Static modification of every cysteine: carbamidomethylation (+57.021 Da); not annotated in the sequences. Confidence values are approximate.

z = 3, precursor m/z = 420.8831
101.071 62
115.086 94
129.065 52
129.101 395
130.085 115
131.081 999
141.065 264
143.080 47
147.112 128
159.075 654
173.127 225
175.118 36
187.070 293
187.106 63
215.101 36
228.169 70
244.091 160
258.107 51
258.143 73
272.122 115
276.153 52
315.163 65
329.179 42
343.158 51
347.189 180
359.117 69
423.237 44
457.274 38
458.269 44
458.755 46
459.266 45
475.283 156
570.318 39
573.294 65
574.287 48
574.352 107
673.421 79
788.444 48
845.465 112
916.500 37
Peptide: SAADAGDVVKAEK (secure, 99%)
Modified residues: none
Formula: C52H89N15O21
Monoisotopic mass: 1259.6357 Da
Mass error: -6.6 ppm
Share of listed intensity explained: 89%
Cleavages seen: 10 of 12
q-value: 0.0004
Source protein: DNA-directed RNA polymerase subunit beta (rpoB, Q9L0L0)
Protein positions: 620-632
Taxon: Streptomyces coelicolor
Observed mass: 1259.627 Da
Residues the ladder does not order: S1-A2, A3-D4
Ions assigned: 101.07 -> int. AG-28; 115.09 -> int. AA-28; 129.07 -> int. AG; 129.10 -> y1-18; 130.09 -> y1-17; 131.08 -> a2; 141.07 -> b2-18; 143.08 -> int. AA; 147.11 -> y1; 159.08 -> b2; 187.07 -> int. AD; 187.11 -> int. DV-28; 215.10 -> int. DV; 228.17 -> int. VK; 244.09 -> int. DAG; 258.11 -> int. AAD; 258.14 -> y2-18; 272.12 -> int. GDV; 276.15 -> y2; 329.18 -> y3-18; 343.16 -> int. AGDV; 347.19 -> y3; 359.12 -> int. DAGD; 423.24 -> y8^2; 457.27 -> y4-18; 458.76 -> y9^2; 475.28 -> y4; 574.35 -> y5; 673.42 -> y6; 788.44 -> y7; 845.47 -> y8; 916.50 -> y9

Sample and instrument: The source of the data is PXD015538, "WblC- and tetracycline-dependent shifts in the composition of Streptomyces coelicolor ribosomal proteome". This sample is of Streptomyces coelicolor A3(2) origin. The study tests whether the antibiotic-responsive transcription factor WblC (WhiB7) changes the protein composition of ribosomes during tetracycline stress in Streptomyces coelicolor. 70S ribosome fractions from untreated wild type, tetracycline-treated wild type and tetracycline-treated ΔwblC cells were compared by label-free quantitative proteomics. Experimental condition: strain: A3(2); material: 70S ribosome fraction; genotype: wblC deletion mutant; treatment: tetracycline; dose: 0.25 µg/ml; time: 2 h. The enzyme used for digestion was trypsin. MS/MS on Q Exactive, fragmentation by HCD.